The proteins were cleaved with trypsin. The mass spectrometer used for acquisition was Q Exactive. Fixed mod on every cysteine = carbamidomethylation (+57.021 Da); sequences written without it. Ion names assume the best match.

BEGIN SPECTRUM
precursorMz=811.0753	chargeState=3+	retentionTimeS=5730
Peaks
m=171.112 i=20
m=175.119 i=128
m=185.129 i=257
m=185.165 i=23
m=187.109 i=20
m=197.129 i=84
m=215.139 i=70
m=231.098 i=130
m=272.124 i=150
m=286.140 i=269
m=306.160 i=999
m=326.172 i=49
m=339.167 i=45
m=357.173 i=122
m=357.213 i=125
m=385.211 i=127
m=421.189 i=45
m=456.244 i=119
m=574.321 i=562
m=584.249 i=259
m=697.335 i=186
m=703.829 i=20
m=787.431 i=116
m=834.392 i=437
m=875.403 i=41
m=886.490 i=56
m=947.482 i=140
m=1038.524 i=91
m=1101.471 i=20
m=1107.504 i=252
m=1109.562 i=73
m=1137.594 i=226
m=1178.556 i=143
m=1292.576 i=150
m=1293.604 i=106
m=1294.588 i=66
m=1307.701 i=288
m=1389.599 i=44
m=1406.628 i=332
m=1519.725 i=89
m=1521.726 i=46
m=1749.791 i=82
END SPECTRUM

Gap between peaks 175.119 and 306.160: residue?
The spacing comes out at 131.041. That corresponds to methionine (M), residue mass 131.040.

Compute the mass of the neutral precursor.
2430.204 Da, which is the difference m/z − 1.00728 multiplied by 3.

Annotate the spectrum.
y1 at 175.119 | y2 at 306.160 | y3 at 421.189 | y4 at 584.249 | y5 at 697.335 | y6 at 834.392 | y7 at 947.482 | y8 at 1107.504 | y9 at 1178.556 | y10 at 1292.576 | y11 at 1406.628 | y11(2+) at 703.829 | y12 at 1519.725 | y14 at 1749.791 | y14(2+) at 875.403 | b2 at 185.129 | y11-NH3 at 1389.599 | b13-NH3 at 1307.701 | int(IG) at 171.112 | int(IT-H2O) at 197.129 | int(IT) at 215.139 | int(TE) at 231.098 | int(GDV) at 272.124 | int(IGD) at 286.140 | int(IGDV) at 385.211

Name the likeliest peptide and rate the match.
LAIGDVITEINNACIHIYDMR (confidence 0.99)

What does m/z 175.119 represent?
For m/z 175.119, the assignment is y1: the last residue (R), charge 1+.